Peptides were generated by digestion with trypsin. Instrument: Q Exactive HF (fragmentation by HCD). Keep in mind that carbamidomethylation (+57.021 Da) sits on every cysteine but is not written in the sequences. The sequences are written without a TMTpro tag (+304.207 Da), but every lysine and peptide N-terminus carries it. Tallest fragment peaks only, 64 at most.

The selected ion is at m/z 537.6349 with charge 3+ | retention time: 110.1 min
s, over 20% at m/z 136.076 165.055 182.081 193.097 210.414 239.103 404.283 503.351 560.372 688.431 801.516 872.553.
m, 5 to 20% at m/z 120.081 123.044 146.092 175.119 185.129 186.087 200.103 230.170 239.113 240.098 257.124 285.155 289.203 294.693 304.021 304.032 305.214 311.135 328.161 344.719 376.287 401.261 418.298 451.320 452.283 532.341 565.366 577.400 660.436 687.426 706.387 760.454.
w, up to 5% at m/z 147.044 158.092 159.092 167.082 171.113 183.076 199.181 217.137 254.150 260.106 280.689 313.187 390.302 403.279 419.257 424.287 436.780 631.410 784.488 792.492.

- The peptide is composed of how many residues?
  A total of 12 residues.

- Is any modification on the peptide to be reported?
  The answer is no.

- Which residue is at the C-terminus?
  Tyrosine, Y.

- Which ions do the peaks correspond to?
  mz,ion
182.081,y1
239.103,y2
404.283,b1
503.351,b2
560.372,b3
688.431,b4
801.516,b5
872.553,b6
784.488,b5-NH3
376.287,a1
660.436,a4
158.092,int GQ-CO
171.113,int IG
185.129,int LA
186.087,int GQ
200.103,int AQ
257.124,int QQ
260.106,int QM
285.155,int VGQ
313.187,int QLA
328.161,int AQQ
136.076,imm Y
305.214,cleaved tag

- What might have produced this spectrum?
  1. VVGQLAQQMIGY (99%)

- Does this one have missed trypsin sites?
  No missed cleavages.